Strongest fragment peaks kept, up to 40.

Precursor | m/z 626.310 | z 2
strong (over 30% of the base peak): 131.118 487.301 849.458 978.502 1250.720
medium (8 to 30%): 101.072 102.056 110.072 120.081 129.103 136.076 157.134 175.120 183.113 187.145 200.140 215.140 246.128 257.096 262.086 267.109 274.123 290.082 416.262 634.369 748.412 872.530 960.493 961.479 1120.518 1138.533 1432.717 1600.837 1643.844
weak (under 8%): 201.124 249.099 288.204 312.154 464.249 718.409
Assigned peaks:
978.502 → y8
849.458 → y7
487.301 → y4
274.123 → b2
748.412 → y6
175.120 → y1
120.081 → immonium F
634.369 → y5
1138.533 → y9
246.128 → a2
102.056 → immonium E
1120.518 → y9-H2O
416.262 → y3
290.082 → internal C(+57.02)E
101.072 → immonium Q
961.479 → y8-NH3
262.086 → internal C(+57.02)E-CO
960.493 → y8-H2O
288.204 → y2
ID: LC(+57.02)ETNFAQLR
ID confidence: very strong
Other candidates: none close
Modifications: carbamidomethylation on C2
Matched intensity: 61%
Backbone bonds with an ion: 9 of 9
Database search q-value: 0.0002
Measured neutral mass: 1250.605 Da

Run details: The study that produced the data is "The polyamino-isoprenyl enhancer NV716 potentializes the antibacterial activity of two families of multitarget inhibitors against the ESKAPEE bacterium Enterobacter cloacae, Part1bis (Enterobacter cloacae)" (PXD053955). The sample material stems from Enterobacter cloacae. Recorded for this sample: strain: ATCC 23355; material: cell lysate; extract: streptavidin enrichment of click-labelled proteins. The proteins had been digested by trypsin. The measurements were made on Q Exactive Plus. Peaks come from MaxQuant's processed lists, in which most multiply charged fragments are given as 1+.